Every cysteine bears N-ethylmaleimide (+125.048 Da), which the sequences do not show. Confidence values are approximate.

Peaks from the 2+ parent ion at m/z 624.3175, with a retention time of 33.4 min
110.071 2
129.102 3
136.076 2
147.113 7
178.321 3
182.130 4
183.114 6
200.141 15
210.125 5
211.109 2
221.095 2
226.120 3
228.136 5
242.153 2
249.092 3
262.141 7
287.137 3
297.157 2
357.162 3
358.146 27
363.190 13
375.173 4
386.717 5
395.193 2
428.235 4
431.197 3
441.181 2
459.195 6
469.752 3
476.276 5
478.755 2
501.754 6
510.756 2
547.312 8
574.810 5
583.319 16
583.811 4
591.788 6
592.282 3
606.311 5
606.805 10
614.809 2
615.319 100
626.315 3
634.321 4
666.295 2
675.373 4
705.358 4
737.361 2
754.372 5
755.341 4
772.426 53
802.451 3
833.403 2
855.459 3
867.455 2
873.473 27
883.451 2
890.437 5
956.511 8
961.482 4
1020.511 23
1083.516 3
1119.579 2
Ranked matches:
1) QVM(ox)TPQALTDK [99%]
Modifications: oxidation on M3; Precursor error: -1.8 ppm; Share of listed intensity explained: 75%; Neutral mass: 1246.620 Da; Residues whose order the peaks leave open: none
What each peak is:
m/z 615.319: precursor-H2O++
m/z 772.426: y7+
m/z 358.146: b3-NH3+
m/z 873.473: y8+
m/z 1020.511: y9+
m/z 200.141: a2+
m/z 363.190: y3+
m/z 547.312: y5+
m/z 956.511: y9-CH4SO+
m/z 147.113: y1+
m/z 262.141: y2+
m/z 501.754: y9-H2O++
m/z 459.195: b4-NH3+
m/z 386.717: y7++
m/z 228.136: b2+
m/z 476.276: y4+
m/z 210.125: b2-H2O+
m/z 675.373: y6+
m/z 755.341: b7-NH3+
m/z 375.173: b3+
m/z 428.235: y8-H2O++
m/z 1083.516: b10-H2O+
m/z 357.162: b3-H2O+
m/z 226.120: int. PQ
m/z 249.092: int. M(ox)T
m/z 129.102: y1-H2O+
m/z 626.315: int. PQALTD
m/z 855.459: y8-H2O+
m/z 297.157: int. PQA
m/z 221.095: int. M(ox)T-CO
m/z 1119.579: y10+
m/z 510.756: y9++
m/z 211.109: b2-NH3+

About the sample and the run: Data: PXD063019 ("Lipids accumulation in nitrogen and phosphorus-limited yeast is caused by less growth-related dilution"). Species in the dataset: Yarrowia lipolytica and Rhodotorula toruloides. Sample details: strain: IFO0880; material: cells; method: label-free data-dependent acquisition, Orbitrap Fusion Lumos. Digestion protease: trypsin. For these spectra the fragmentation method was HCD.